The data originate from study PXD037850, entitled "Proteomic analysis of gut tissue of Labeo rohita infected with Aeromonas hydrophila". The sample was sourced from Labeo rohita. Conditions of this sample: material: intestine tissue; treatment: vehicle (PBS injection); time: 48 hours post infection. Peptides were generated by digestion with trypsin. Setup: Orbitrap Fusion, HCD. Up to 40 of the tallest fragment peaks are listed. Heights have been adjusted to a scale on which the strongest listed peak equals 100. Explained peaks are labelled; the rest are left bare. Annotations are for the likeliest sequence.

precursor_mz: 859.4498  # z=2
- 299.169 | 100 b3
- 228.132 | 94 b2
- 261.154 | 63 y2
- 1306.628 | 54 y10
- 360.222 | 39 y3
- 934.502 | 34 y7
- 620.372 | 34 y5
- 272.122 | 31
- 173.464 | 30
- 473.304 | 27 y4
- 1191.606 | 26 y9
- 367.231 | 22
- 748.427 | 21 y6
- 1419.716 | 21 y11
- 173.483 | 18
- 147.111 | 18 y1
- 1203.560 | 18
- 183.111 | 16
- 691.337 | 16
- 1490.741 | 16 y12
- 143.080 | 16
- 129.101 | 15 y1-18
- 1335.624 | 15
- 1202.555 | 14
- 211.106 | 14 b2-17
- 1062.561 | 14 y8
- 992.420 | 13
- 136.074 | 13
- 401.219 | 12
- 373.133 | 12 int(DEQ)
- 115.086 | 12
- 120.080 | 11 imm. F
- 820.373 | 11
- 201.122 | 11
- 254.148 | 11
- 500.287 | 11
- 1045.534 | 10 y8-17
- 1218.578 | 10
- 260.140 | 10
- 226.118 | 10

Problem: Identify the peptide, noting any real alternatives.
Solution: LNALDEQWQFLVNK (confidence 99%)

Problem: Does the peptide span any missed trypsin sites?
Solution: None present.

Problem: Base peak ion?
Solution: Assignment for m/z 299.169: b3, i.e. the first 3 residues (LNA), charge 1+.

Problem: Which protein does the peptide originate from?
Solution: Spectrin alpha chain, non-erythrocytic 1 (ROHU_029382, A0A498LWN5), residues 1597 to 1610; number of other genes with the same peptide: 1.

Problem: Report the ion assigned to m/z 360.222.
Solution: m/z 360.222 is y3: the last 3 residues (VNK), charge 1+.